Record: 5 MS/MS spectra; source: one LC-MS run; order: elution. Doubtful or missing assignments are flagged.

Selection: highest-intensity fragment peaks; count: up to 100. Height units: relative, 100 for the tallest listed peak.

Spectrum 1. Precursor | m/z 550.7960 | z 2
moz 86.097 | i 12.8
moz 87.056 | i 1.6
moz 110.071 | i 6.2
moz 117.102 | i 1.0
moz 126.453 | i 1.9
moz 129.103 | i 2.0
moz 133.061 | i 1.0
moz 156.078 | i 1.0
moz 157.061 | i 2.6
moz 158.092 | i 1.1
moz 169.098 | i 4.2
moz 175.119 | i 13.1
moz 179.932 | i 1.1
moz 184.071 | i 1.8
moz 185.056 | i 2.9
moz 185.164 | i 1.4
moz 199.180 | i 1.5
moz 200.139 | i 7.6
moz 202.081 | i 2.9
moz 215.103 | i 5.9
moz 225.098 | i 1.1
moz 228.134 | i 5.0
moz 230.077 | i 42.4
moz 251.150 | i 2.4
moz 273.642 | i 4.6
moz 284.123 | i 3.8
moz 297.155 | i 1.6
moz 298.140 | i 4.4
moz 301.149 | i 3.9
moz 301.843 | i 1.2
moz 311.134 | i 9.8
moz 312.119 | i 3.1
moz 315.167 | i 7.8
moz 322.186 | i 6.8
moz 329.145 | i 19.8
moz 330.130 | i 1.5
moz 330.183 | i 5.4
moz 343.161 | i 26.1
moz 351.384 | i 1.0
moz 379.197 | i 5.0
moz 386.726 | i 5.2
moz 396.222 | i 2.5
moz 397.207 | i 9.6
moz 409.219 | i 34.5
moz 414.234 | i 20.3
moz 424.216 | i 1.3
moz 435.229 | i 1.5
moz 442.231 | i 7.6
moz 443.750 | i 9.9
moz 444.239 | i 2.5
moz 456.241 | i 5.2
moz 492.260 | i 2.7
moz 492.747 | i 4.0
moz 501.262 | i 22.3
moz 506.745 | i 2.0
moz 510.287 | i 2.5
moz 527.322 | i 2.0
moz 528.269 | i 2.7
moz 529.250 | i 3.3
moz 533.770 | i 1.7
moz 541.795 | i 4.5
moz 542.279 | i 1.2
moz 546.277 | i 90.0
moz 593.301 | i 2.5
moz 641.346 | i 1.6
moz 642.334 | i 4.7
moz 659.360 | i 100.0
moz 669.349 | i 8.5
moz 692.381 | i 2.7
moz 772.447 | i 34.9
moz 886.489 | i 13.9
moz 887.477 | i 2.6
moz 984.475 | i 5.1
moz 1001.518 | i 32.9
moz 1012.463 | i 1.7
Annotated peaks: y1 +R (175.12); y2 +F (322.19); y3 +S (409.22); y4 +H (546.28); y4^2+ (273.64); y5 +I (659.36); y5^2+ (330.18); y6 +I (772.45); y6^2+ (386.73); y7 +N (886.49); y7^2+ (443.75); y8 +N[Deamidated] (1001.52); y8^2+ (501.26); b2 +VN[Deamidated] (215.10); b3 +N (329.15); b4 +I (442.23); y1-NH3 (158.09); y4-H2O (528.27); y4-NH3 (529.25); y5-H2O (641.35); y5-NH3 (642.33); y8-H2O^2+ (492.26); y8-NH3^2+ (492.75); b3-H2O (311.13); b3-NH3 (312.12); b4-H2O (424.22); a3 (301.15); a4 (414.23); p-H2O^2+ (541.80); p-NH3^2+ (542.28); int NI-CO (200.14); int N[Deamidated]N-CO (202.08); int HS (225.10); int NI (228.13); int N[Deamidated]N (230.08); int IH (251.15); int N[Deamidated]NI (343.16); immonium L/I (86.10); immonium N (87.06); immonium H (110.07)
Rank 1: VN[Deamidated]NIIHSFR 99%
Theoretical neutral mass: 1099.5774 Da | Precursor mass error: +0.0 ppm

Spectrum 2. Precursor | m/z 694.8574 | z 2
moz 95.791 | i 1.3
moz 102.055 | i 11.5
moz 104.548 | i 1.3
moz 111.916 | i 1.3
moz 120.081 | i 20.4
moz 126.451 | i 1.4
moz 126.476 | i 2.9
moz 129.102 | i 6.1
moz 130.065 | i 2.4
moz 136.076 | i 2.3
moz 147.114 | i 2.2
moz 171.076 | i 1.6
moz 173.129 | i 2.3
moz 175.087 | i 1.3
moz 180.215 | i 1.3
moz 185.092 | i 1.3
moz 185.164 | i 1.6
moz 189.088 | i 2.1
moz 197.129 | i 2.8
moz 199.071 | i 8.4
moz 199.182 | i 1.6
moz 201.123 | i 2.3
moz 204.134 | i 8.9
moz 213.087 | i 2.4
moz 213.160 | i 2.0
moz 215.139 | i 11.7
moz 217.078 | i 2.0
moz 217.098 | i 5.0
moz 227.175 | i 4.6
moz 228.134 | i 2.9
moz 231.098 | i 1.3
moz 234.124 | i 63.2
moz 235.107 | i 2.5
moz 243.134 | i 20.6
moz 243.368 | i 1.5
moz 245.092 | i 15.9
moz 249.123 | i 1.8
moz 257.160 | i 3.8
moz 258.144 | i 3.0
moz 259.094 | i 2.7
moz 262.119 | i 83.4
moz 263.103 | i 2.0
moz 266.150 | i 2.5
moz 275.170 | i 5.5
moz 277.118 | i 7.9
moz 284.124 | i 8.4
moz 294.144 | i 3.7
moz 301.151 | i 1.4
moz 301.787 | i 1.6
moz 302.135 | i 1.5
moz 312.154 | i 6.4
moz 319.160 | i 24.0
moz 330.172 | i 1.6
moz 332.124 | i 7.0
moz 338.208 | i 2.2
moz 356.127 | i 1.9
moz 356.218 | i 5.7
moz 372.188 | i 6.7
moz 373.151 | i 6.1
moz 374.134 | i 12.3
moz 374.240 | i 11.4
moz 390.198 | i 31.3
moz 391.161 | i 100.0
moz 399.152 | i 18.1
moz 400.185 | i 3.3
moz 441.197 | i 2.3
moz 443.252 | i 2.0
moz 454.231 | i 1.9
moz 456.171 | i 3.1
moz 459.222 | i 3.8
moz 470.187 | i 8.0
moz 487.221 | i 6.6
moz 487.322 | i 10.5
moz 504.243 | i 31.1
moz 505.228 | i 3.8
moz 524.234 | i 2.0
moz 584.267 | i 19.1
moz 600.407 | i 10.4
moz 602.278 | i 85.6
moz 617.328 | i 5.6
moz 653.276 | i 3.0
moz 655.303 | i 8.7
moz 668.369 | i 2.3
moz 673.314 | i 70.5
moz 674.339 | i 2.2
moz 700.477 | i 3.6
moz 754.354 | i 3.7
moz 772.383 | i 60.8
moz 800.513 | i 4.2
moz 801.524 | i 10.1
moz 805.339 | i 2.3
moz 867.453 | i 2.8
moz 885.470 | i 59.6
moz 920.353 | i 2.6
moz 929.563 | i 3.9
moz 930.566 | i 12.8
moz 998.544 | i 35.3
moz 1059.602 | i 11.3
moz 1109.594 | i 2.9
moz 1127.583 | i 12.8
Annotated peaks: y1 +K (147.11); y2 +G (204.13); y3 +N[Deamidated] (319.16); y4 +A (390.20); y5 +D (505.23); y6 +P (602.28); y7 +A (673.31); y8 +V (772.38); y9 +I (885.47); y10 +I (998.54); b2 +NF (262.12); b3 +E (391.16); b4 +I (504.24); b5 +I (617.33); y1-H2O (129.10); y3-H2O (301.15); y3-NH3 (302.14); y4-H2O (372.19); y6-H2O (584.27); y7-H2O (655.30); b2-NH3 (245.09); b3-H2O (373.15); b3-NH3 (374.13); b4-NH3 (487.22); b8-NH3 (867.45); a2 (234.12); int PD-CO (185.09); int IV-CO (185.16); int II-CO (199.18); int PD (213.09); int IV (213.16); int EI-CO (215.14); int II (227.18); int EI (243.13); int FE-CO (249.12); int FE (277.12); int APD (284.12); int EII-H2O (338.21); int EII (356.22); int PDAN[Deamidated] (399.15); int PDAN[Deamidated]G (456.17); immonium E (102.06); immonium F (120.08)
Rank 1: NFEIIVAPDAN[Deamidated]GK 99%
Theoretical neutral mass: 1387.6983 Da | Precursor mass error: +1.4 ppm

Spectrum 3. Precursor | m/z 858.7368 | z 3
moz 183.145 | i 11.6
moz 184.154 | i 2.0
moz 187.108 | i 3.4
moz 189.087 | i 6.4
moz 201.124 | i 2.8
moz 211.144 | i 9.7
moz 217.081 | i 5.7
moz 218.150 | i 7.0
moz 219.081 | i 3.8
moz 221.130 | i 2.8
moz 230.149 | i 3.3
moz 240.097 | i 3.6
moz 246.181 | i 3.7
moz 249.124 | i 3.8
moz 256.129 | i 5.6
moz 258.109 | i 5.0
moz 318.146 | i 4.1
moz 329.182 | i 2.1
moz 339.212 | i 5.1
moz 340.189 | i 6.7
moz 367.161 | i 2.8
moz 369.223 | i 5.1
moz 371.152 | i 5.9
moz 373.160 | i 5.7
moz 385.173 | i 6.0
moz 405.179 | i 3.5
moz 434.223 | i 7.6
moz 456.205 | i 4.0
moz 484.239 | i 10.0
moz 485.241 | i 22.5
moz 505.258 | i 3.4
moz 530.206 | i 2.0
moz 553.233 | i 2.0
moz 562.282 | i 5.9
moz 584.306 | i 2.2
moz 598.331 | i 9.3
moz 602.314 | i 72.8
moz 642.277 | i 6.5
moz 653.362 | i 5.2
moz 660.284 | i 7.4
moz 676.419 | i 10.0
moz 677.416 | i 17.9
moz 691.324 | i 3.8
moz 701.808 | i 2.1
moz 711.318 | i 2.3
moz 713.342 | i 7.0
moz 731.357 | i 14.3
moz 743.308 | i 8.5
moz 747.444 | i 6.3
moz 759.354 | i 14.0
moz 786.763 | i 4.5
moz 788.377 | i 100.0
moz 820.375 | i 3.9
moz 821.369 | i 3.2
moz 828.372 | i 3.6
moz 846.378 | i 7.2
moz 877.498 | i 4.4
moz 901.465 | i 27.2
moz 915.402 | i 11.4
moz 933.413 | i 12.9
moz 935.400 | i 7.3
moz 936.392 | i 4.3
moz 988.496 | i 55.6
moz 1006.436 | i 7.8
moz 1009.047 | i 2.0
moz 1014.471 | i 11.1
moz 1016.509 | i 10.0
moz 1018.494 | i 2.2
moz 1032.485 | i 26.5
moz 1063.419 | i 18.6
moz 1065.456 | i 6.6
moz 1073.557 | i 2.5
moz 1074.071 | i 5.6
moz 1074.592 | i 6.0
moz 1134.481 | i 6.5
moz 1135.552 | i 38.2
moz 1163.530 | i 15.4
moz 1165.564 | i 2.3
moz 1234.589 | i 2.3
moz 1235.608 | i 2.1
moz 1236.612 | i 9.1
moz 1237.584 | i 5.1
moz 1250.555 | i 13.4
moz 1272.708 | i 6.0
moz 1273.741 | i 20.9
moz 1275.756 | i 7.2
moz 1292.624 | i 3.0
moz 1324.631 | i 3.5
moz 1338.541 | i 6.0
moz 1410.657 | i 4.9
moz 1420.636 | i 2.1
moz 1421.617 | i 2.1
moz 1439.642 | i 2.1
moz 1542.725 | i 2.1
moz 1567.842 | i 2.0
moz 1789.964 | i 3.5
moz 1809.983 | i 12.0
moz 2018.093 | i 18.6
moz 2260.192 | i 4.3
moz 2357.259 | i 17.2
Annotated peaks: y2 +AK (218.15); y4 +SE (434.22); y5 +A (505.26); y6 +P (602.31); y7 +E (731.36); y8 +G (788.38); y9 +L (901.47); y10 +S (988.50); y11 +F (1135.55); y12 +T (1236.61); y14 +SS (1410.66); b2 +TK (230.15); b6 (660.28); b7 +V (759.35); b8 +S (846.38); b9 +S (933.41); b10 +V (1032.49); b11 +M (1163.53); b12 +S (1250.56); y2-NH3 (201.12); y3-H2O (329.18); y6-H2O (584.31); y7-H2O (713.34); b6-H2O (642.28); b8-H2O (828.37); b9-H2O (915.40); b10-H2O (1014.47); b14-H2O (1420.64); b14-NH3 (1421.62); int VS (187.11); int ST (189.09); int SE (217.08); int MS (219.08); int TF-CO (221.13); int TF (249.12); int PAS (256.13); int SVM (318.15); int EPAS (385.17); int SSVM (405.18)
Rank 1: TKADDEVSSVMSSTFSLGEPASEAK picked at isotope +1 99%
Theoretical neutral mass: 2572.1850 Da

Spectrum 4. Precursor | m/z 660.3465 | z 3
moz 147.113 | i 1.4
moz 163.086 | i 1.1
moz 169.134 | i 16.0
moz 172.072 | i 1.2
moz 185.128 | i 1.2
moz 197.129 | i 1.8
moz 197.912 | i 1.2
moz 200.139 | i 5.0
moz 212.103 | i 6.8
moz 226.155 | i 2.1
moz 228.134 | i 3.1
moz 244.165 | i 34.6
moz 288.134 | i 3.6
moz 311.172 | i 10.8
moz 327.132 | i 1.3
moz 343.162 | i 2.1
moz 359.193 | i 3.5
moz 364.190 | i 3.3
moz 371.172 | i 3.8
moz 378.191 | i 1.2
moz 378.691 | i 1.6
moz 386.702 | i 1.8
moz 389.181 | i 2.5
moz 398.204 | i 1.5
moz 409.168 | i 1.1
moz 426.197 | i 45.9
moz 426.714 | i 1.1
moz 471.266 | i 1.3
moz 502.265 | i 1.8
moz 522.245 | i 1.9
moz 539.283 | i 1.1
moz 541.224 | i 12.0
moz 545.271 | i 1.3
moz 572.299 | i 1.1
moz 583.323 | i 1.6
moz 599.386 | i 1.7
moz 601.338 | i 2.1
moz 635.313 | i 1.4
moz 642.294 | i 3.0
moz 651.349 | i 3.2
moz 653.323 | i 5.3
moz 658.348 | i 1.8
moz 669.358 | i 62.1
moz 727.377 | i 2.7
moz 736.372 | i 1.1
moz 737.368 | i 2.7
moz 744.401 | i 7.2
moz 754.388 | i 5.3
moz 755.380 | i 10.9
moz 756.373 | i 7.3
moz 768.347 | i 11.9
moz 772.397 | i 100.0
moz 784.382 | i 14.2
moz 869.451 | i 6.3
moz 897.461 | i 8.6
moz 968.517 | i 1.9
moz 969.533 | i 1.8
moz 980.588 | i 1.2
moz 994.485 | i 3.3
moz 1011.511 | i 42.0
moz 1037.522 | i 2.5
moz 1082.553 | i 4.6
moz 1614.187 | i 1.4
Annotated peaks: y1 +K (147.11); y2 +P (244.17); y3 +D (359.19); y5 +NV (572.30); y6 +P (669.36); y7 +D (784.38); y8 +I (897.46); y9 +N (1011.51); b4 (502.27); b5 +V (601.34); b6 +G (658.35); b7 +N (772.40); b8 +P (869.45); b9 +V (968.52); b10 +N (1082.55); y2-H2O (226.16); y6-H2O (651.35); y9-NH3 (994.49); b5-H2O (583.32); b7-H2O (754.39); b7-NH3 (755.38); a7 (744.40); int PV-CO (169.13); int GN (172.07); int PV (197.13); int NI-CO (200.14); int NP (212.10); int NI (228.13); int PW[Trp->Kynurenin] (288.13); int NPV (311.17); int NID (343.16); int PW[Trp->Kynurenin]T-H2O (371.17); int PW[Trp->Kynurenin]T (389.18); int DPNV (426.20); int PVNID (539.28); int PW[Trp->Kynurenin]TVG (545.27)
Rank 1: IPW[Trp->Kynurenin]TVGNPVNIDPNVDPK 80%

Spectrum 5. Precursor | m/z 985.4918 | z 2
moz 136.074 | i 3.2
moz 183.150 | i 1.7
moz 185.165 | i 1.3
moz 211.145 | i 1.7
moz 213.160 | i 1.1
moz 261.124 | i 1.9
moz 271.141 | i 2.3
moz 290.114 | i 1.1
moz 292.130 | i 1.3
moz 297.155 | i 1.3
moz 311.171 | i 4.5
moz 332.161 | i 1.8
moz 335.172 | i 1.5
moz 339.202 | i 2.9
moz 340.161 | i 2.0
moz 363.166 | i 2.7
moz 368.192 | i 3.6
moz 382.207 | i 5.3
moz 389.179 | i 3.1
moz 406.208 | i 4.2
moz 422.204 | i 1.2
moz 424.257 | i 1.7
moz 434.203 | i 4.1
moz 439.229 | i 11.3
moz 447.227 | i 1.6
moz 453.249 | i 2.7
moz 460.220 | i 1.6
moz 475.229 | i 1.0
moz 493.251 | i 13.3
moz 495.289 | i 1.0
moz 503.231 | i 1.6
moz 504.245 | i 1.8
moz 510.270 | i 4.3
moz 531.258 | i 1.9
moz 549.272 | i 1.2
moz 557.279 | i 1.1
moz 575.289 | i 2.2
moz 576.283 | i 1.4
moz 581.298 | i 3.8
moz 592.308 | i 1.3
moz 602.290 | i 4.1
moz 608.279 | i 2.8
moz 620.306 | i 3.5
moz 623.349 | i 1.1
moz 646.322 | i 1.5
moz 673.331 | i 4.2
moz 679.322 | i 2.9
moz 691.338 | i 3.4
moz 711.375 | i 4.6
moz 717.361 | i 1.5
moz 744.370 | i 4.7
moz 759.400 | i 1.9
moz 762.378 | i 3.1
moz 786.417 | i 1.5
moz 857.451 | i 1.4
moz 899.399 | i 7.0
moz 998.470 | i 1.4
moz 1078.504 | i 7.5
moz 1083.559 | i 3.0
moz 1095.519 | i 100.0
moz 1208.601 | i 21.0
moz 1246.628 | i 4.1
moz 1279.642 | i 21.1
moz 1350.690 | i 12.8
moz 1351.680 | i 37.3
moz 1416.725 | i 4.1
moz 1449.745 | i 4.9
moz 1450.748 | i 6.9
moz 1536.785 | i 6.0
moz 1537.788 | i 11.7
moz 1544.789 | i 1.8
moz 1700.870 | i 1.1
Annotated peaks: y4 (493.25); y5 +D (608.28); y6 +A (679.32); y8 +GY (899.40); y9 +V (998.47); y10 +P (1095.52); y11 +L (1208.60); y12 +A (1279.64); y13 +A (1350.69); y14 +V (1449.75); y15 +S (1536.79); b4 (271.14); b5 +Y (434.20); b7 +SV (620.31); b8 +A (691.34); b9 +A (762.38); y10-NH3 (1078.50); b6-H2O (503.23); b7-H2O (602.29); b8-H2O (673.33); b9-H2O (744.37); b10-H2O (857.45); a5 (406.21); a7 (592.31); int LP-CO (183.15); int LP (211.15); int AGY (292.13); int AAGY (363.17); immonium Y (136.07); y14 M+1 (1450.75)
Rank 1: AAAGYSVAALPVGYADFNGR 99%
Theoretical neutral mass: 1968.9694 Da | Precursor mass error: -0.2 ppm | Cleavage: one end was not made by the enzyme

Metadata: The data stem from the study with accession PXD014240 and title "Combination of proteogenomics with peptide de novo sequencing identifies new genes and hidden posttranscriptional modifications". Species: Sordaria macrospora. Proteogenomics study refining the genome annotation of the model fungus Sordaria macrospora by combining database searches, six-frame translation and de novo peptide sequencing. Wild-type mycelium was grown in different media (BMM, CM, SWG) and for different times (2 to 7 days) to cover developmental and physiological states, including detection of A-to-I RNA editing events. Sample conditions: strain: R19027 (wild type); genotype: wild type; genome: PRJNA391581; material: mycelium; time: 7 days; medium: BMM liquid medium; method: trypsin digestion, pH 8. Proteolytic enzyme: trypsin.